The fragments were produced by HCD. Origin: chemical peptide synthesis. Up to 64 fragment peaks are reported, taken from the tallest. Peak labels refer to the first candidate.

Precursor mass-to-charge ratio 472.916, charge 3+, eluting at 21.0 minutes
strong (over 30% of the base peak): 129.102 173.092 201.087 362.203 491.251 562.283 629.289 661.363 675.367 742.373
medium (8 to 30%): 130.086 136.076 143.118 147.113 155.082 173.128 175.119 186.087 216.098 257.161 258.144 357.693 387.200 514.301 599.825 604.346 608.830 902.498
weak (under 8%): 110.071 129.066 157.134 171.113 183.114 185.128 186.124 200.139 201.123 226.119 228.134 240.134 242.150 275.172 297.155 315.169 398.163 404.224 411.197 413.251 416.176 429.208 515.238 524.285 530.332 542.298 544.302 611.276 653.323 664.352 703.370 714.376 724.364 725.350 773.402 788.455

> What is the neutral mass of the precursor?
Result 1415.726 Da; calc: (m/z − 1.00728) × 3.

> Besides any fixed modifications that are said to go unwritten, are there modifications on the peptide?
None.

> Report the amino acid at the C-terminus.
Lysine, symbol K.

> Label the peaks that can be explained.
y1 = 147.113, y2 = 275.172, y3 = 362.203, y4 = 491.251, y5 = 562.283, y6 = 675.367, y7 = 788.455, y8 = 902.498, y11^2+ = 608.830, b2 = 201.087, b6 = 629.289, b7 = 742.373, y1-H2O = 129.102, y1-NH3 = 130.086, y2-H2O = 257.161, y2-NH3 = 258.144, y11-H2O^2+ = 599.825, y12-H2O^2+ = 664.352, b6-H2O = 611.276, b7-H2O = 724.364, b7-NH3 = 725.350, a2 = 173.092, a7 = 714.376, internal-LA-CO = 157.134, internal-LA = 185.128, internal-GK = 186.124, internal-NI-CO = 200.139, internal-SQ = 216.098, internal-NI = 228.134, internal-EGK-H2O = 297.155, internal-EGK = 315.169, internal-GKNI = 413.251, internal-AESQ = 416.176, internal-EGKN = 429.208

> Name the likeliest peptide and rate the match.
AEEGKNILAESQK
Match confidence: 99%

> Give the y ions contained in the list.
y1, y2, y3, y4, y5, y6, y7, y8 and y11.

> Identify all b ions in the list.
b2, b6 and b7.

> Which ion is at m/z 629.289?
That's b6 at m/z 629.289, in other words the first 6 residues (AEEGKN), charge 1+.